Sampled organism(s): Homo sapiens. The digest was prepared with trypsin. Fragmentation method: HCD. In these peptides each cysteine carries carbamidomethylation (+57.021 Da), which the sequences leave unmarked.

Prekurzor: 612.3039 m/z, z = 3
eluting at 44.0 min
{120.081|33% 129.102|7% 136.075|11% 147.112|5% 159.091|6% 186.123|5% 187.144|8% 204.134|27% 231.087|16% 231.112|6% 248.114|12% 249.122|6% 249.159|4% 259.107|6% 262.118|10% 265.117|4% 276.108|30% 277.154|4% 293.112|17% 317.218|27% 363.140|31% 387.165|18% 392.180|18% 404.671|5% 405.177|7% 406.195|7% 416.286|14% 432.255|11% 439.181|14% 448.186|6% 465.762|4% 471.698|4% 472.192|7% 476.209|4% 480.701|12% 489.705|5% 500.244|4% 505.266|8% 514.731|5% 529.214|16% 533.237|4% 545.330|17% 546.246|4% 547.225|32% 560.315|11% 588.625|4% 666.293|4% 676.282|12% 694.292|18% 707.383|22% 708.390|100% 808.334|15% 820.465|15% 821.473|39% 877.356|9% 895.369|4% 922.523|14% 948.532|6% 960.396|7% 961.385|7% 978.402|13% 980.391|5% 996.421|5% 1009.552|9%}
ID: (ac)-NHSPSFNSTIYEVIGK (prob. 99%)
Mods: acetylation on the N-terminus
Mass error: +0.1 ppm
Backbone bonds with an ion: 9 of 15
Protein match: Natural killer cell receptor 2B4 (CD244, Q9BZW8)
Species: Homo sapiens
Measured neutral mass: 1833.890 Da
Order taken from the database: N1-N7
Peak assignments:
  120.08 imm(F)
  129.10 y1-H2O
  136.08 imm(Y)
  147.11 y1
  186.12 y2-H2O
  204.13 y2
  249.16 int(IY-CO)
  262.12 int(FN)
  265.12 int(YE-CO)
  276.11 b2-H2O
  277.15 int(IY)
  293.11 int(YE)
  317.22 y3
  363.14 b3-H2O
  392.18 int(YEV)
  404.67 b7-H2O 2+
  406.20 int(IYE)
  416.29 y4
  448.19 b8-H2O 2+
  505.27 int(IYEV)
  533.24 int(PSFNS)
  545.33 y5
  547.23 b5-H2O
  694.29 b6-H2O
  708.39 y6
  808.33 b7-H2O
  821.47 y7
  895.37 b8-H2O
  922.52 y8
  996.42 b9-H2O
  1009.55 y9